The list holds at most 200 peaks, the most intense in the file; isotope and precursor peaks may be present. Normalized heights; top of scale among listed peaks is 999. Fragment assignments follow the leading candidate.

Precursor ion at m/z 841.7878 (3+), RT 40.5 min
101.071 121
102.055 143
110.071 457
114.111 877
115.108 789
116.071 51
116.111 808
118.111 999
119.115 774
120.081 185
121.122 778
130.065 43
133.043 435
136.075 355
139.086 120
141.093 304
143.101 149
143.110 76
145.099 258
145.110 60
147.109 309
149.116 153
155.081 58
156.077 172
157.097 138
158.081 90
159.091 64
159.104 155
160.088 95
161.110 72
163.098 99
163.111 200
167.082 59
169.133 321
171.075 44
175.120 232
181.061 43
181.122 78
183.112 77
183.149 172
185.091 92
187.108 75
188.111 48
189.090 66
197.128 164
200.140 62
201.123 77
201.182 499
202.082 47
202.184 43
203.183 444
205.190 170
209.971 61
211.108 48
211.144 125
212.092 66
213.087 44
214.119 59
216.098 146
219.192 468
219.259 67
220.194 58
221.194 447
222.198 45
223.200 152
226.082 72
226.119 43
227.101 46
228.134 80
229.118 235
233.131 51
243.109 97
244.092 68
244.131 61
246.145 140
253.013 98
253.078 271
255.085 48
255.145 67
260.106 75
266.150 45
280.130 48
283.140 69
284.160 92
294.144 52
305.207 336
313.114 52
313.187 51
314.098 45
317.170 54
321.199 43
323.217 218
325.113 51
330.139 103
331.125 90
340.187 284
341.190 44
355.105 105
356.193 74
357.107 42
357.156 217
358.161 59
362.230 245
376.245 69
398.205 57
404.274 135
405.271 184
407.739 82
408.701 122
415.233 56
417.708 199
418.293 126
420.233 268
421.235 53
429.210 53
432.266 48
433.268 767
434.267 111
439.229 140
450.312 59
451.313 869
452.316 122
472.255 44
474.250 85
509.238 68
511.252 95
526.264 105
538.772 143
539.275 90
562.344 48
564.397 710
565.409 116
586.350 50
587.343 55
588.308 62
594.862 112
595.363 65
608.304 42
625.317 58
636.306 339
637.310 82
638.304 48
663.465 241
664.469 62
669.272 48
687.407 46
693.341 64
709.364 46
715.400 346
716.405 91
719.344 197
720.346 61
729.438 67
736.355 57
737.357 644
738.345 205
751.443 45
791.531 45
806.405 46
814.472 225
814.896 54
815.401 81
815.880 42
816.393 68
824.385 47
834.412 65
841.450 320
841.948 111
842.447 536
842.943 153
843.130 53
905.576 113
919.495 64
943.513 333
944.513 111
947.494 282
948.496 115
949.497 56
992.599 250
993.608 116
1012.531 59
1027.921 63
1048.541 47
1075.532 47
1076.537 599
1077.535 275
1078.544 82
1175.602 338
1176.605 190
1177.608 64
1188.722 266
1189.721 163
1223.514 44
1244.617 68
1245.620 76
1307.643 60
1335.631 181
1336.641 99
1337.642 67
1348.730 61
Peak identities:
mz,ion
101.071,imm. Q
102.055,imm. E
114.111,reporter ion
115.108,reporter ion
116.111,reporter ion
118.111,reporter ion
119.115,reporter ion
121.122,reporter ion
133.043,imm. C(cam)
266.150,int PVS-H2O
284.160,int PVS
330.139,int SNQ
340.187,int PIE
341.190,int PIE 13C
357.156,int VC(+57.02)P
358.161,int VC(+57.02)P 13C
420.233,b1
421.235,b1 13C
451.313,y1
452.316,y1 13C
564.397,y2
586.350,y8-NH3(2+)
594.862,y8(2+)
595.363,y8(2+) 13C
636.306,b3
637.310,b3 13C
663.465,y3
664.469,y3 13C
709.364,a4
715.400,y10-H2O(2+)
719.344,b4-H2O
720.346,b4-H2O 13C
737.357,b4
791.531,y4
816.393,b5-H2O
834.412,b5
905.576,y5
919.495,a6
947.494,b6
948.496,b6 13C
949.497,b6 13C2
992.599,y6
993.608,y6 13C
1048.541,a7
1076.537,b7
1077.535,b7 13C
1078.544,b7 13C2
1175.602,b8
1176.605,b8 13C
1177.608,b8 13C2
1188.722,y8
1189.721,y8 13C
1307.643,a9
1335.631,b9
1336.641,b9 13C
1337.642,b9 13C2
1348.730,y9
Candidate: (+304.21)-DTDTPIEVC(+57.02)PVSNQVLK(+304.21) (confidence 99%)
Modified residues: an iTRAQ 8-plex tag on the N-terminus, carbamidomethylation on C9 and an iTRAQ 8-plex tag on K17; Molecular formula: C95[13C]14H183N27[15N]2O36S; From protein: Adenosine deaminase (C7M84_016424, A0A3R7LX68); Position in protein: 213-229; Organism: Penaeus vannamei; Order not shown by the fragments: T2-D3, P10-V11

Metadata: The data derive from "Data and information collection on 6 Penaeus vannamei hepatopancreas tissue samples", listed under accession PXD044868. Biological source: Penaeus vannamei. The sample: material: hepatopancreas; treatment: white spot syndrome virus infection; time: 12 h post infection. Proteins were cut into peptides with trypsin. Instrument = Q Exactive HF.